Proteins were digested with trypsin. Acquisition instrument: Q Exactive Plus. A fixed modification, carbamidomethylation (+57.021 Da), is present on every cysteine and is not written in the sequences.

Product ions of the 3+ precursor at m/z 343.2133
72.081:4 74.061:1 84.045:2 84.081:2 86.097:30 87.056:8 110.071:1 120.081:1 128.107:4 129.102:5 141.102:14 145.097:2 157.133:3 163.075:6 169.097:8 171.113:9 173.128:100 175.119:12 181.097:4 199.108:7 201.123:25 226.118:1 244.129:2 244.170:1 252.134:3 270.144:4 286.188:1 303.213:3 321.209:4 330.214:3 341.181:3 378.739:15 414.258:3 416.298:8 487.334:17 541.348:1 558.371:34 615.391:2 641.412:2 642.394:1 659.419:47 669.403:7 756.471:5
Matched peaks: 173.128 [a2], 659.419 [y6], 558.371 [y5], 86.097 [immonium L/I], 201.123 [b2], 487.334 [y4], 378.739 [y7²⁺], 141.102 [internal-AP-CO], 175.119 [y1], 171.113 [internal-PT-CO], 169.097 [internal-AP], 416.298 [y3], 199.108 [internal-PT], 756.471 [y7], 181.097 [internal-PT-H2O], 321.209 [y6-H2O²⁺], 270.144 [internal-APT], 330.214 [y6²⁺], 414.258 [y8²⁺], 252.134 [internal-APT-H2O], 341.181 [internal-APTA], 303.213 [y2], 84.081 [immonium K-NH3], 641.412 [y6-H2O], 244.129 [internal-TAA], 226.118 [internal-TAA-H2O], 541.348 [y5-NH3], 642.394 [y6-NH3], 74.061 [immonium T], 244.170 [y4²⁺], 286.188 [y2-NH3]
Candidate: SLAPTAAIKR (confidence 0.99)
Modifications: none
Precursor mass error: -0.5 ppm
Cleavages seen: 8 of 9
Order taken from the database: S1-L2